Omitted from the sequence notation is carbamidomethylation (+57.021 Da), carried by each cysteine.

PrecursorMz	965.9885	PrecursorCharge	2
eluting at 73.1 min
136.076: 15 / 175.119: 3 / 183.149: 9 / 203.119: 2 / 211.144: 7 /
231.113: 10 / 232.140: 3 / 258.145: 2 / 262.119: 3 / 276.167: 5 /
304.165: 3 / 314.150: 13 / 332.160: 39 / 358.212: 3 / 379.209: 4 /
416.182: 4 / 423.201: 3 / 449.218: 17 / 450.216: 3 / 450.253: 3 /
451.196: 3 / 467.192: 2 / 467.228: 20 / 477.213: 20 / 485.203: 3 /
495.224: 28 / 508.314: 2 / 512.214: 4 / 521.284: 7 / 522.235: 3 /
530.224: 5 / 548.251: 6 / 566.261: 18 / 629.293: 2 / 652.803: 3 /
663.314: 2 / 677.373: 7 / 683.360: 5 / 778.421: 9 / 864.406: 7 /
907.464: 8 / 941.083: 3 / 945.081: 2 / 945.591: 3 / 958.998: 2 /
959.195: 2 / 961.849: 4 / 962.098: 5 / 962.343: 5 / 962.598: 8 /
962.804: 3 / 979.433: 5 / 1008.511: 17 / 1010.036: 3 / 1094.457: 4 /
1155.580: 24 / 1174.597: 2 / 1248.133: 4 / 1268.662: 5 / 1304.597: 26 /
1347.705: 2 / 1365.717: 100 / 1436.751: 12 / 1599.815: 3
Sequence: (+26)-FGTYAPIFTETGVAAFGR
Est. probability: 85%
Other candidates: other (15%)
Mods: an acetaldehyde adduct on the N-terminus
Precursor mass error: -0.0 ppm
Matched intensity: 73%
Cleavages seen: 14 of 17
Measured neutral mass: 1929.962 Da
Stretches of unproven order: F1-G2, G12-V13
Assignments: 136.076 immonium Y, 175.119 y1, 183.149 internal-PI-CO, 203.119 a2, 211.144 internal-PI, 231.113 b2, 232.140 y2, 258.145 internal-TGV, 304.165 a3, 314.150 b3-H2O, 332.160 b3, 358.212 internal-PIF, 379.209 y3, 467.228 a4, 477.213 b4-H2O, 495.224 b4, 521.284 y5, 548.251 b5-H2O, 566.261 b5, 663.314 b6, 677.373 y7, 683.360 y13++, 778.421 y8, 907.464 y9, 1008.511 y10, 1155.580 y11, 1268.662 y12, 1347.705 y13-H2O, 1365.717 y13, 1436.751 y14, 1599.815 y15

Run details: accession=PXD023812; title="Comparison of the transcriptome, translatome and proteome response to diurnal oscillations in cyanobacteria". The analysed material came from Synechocystis sp. PCC 6803 substr. GT-I. Recorded for this sample: strain: PCC 6803 substrain GT-I; material: cells; medium: BG-11; setting: turbidostat photobioreactor, artificial day-night light regime, 7% CO2. The protein sample was treated with trypsin for digestion. MS instrument: Q Exactive HF | fragmentation: HCD.